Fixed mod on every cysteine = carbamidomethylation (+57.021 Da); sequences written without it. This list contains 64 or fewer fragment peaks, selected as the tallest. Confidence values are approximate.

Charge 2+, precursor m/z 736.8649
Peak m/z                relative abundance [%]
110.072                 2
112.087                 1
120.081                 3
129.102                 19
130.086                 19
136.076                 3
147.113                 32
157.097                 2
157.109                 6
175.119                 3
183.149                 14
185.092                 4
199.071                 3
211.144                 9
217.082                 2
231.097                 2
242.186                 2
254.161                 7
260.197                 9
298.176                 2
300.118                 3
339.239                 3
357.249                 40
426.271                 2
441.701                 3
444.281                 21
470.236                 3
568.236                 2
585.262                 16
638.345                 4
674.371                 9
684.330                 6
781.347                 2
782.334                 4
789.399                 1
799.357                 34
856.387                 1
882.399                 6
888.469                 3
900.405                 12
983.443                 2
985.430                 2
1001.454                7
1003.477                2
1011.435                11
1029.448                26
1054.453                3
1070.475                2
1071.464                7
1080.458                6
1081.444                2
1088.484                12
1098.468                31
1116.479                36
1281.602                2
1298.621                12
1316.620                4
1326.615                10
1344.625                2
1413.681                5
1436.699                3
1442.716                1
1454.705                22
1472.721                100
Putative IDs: {"RPSEDVDTESPLK": 0.99}
Mods: none | Chemical formula: C61H101N17O25 | Bond coverage: 11 of 12 | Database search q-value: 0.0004 | Measured neutral mass: 1471.715 Da | Stretches of unproven order: S3-E4
What each peak is:
  147.113 y1
  260.197 y2
  357.249 y3
  444.281 y4
  674.371 y6
  789.399 y7
  888.469 y8
  1316.620 y12
  254.161 b2
  470.236 b4
  585.262 b5
  684.330 b6
  799.357 b7
  900.405 b8
  1029.448 b9
  1116.479 b10
  1326.615 b12
  129.102 y1-H2O
  130.086 y1-NH3
  242.186 y2-H2O
  339.239 y3-H2O
  426.271 y4-H2O
  1298.621 y12-H2O
  568.236 b5-NH3
  781.347 b7-H2O
  782.334 b7-NH3
  882.399 b8-H2O
  441.701 b8-H2O^2+
  1011.435 b9-H2O
  1098.468 b10-H2O
  1001.454 a9
  1088.484 a10
  1472.721 parent
  157.097 PS-CO internal
  183.149 PL-CO internal
  185.092 PS internal
  199.071 SE-H2O internal
  211.144 PL internal
  217.082 SE internal
  231.097 TE internal
  298.176 SPL internal
  112.087 R-NH3 immonium

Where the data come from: Organisms in this study: Spodoptera frugiperda and Trichoplusia ni. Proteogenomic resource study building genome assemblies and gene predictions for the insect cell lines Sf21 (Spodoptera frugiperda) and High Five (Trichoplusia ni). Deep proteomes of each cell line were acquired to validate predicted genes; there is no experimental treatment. Sample conditions: strain: Sf21; material: cells; extract: tryptic peptides, high pH reversed-phase prefractionated; method: MaxQuant Andromeda peak list, HCD FTMS. Digestion protease: trypsin. Note that fragments of known charge are reported as if singly charged.